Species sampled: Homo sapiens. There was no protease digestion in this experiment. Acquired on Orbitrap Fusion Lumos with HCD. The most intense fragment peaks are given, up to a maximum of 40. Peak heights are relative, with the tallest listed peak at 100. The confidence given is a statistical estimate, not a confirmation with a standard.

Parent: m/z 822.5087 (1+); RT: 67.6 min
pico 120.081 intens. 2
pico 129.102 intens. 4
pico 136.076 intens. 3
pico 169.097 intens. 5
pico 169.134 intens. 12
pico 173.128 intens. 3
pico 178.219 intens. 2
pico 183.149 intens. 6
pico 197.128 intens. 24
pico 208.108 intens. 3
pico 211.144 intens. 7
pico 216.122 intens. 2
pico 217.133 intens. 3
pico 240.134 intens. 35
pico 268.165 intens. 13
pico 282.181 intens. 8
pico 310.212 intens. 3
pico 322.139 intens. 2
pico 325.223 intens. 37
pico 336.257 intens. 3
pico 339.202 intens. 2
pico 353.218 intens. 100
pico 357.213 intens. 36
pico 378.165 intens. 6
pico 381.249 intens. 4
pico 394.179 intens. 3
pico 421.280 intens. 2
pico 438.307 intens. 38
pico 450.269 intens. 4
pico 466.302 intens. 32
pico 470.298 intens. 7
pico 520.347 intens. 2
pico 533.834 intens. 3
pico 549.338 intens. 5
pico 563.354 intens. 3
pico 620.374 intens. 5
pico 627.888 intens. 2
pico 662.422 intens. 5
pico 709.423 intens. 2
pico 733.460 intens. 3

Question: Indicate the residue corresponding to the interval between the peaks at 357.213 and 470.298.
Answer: Here the gap is 113.085, a match for leucine or isoleucine (L/I) with its residue mass of 113.084.

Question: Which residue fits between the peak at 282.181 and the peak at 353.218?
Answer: The residue mass of alanine (A) is 71.037, which matches the gap of 71.037.

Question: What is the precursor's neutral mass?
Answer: Neutral mass: 821.501 Da; formula: (m/z − 1.00728) × 1.

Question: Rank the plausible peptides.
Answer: IPAALPVAA
Confidence: 0.99

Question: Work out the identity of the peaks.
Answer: {"357.213": "y4", "470.298": "y5", "709.423": "y8", "211.144": "b2", "282.181": "b3", "353.218": "b4", "466.302": "b5", "563.354": "b6", "662.422": "b7", "733.460": "b8", "339.202": "y4-H2O", "183.149": "a2", "325.223": "a4", "438.307": "a5", "169.097": "int. PA", "169.134": "int. PV-CO", "197.128": "int. PV", "240.134": "int. PAA", "268.165": "int. PVA", "310.212": "int. LPV", "381.249": "int. ALPV", "450.269": "int. PAALP", "549.338": "int. PAALPV"}

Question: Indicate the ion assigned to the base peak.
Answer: m/z 353.218 is identified as b4, representing the first 4 residues (IPAA), charge 1+.

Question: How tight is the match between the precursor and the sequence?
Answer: We calculate m/z 822.5084, so the error is +0.4 ppm.

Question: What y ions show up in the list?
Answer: y4, y5 and y8.